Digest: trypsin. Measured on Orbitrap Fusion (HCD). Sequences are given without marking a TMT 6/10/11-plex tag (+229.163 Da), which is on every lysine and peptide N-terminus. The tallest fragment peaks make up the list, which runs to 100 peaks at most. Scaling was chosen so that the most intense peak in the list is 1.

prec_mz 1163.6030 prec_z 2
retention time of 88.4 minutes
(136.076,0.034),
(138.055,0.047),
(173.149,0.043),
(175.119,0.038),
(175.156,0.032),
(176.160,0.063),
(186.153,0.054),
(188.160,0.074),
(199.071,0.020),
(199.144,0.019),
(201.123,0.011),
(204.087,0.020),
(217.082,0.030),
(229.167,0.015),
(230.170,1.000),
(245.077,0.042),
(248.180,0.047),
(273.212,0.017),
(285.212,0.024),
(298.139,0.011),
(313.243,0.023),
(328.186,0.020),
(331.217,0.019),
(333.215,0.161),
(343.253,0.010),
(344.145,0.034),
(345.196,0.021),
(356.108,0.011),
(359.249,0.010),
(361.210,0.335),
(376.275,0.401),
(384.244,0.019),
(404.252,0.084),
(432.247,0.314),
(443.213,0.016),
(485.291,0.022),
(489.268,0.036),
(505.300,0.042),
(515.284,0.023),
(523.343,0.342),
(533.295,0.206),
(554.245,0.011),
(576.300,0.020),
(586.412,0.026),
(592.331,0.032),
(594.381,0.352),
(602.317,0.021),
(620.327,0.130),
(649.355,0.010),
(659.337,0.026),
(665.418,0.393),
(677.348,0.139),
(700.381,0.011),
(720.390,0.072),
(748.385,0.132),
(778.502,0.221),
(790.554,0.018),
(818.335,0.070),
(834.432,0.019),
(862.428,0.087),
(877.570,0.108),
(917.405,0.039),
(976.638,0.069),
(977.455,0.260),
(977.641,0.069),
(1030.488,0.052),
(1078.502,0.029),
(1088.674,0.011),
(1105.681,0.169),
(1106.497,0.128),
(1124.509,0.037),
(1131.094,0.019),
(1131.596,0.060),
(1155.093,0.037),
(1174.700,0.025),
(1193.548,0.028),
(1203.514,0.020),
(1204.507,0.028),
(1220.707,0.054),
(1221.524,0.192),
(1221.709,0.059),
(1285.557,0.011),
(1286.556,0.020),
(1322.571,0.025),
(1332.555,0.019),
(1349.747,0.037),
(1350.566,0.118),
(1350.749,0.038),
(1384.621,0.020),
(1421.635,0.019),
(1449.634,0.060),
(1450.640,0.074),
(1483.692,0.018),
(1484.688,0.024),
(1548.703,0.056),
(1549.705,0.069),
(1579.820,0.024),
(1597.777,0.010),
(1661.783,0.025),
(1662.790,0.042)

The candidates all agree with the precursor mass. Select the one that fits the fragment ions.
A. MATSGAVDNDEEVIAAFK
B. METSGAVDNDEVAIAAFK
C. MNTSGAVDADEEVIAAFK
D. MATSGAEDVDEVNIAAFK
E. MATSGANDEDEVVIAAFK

E: MATSGANDEDEVVIAAFK.

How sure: very strong
Fragment annotation: 199.144 = int. VV | 217.082 = int. DE-CO | 230.170 = whole tag | 245.077 = int. DE | 328.186 = int. EVV | 333.215 = a1 | 344.145 = int. DEV | 359.249 = y1-NH3 | 361.210 = b1 | 376.275 = y1 | 404.252 = a2 | 432.247 = b2 | 443.213 = int. DEVV | 505.300 = a3 | 515.284 = b3-H2O | 523.343 = y2 | 533.295 = b3 | 592.331 = a4 | 594.381 = y3 | 602.317 = b4-H2O | 620.327 = b4 | 649.355 = a5 | 659.337 = b5-H2O | 665.418 = y4 | 677.348 = b5 | 720.390 = a6 | 748.385 = b6 | 778.502 = y5 | 834.432 = a7 | 862.428 = b7 | 877.570 = y6 | 976.638 = y7 | 977.455 = b8 | 977.641 = y7 iso1 | 1078.502 = a9 | 1105.681 = y8 | 1106.497 = b9 | 1155.093 = precursor-NH3²⁺ | 1203.514 = b10-H2O | 1204.507 = b10-NH3 | 1220.707 = y9 | 1221.524 = b10 | 1221.709 = y9 iso1 | 1322.571 = a11 | 1332.555 = b11-H2O | 1349.747 = y10 | 1350.566 = b11 | 1350.749 = y10 iso1 | 1421.635 = a12 | 1449.634 = b12 | 1450.640 = b12 iso1 | 1548.703 = b13 | 1549.705 = b13 iso1 | 1661.783 = b14 | 1662.790 = b14 iso1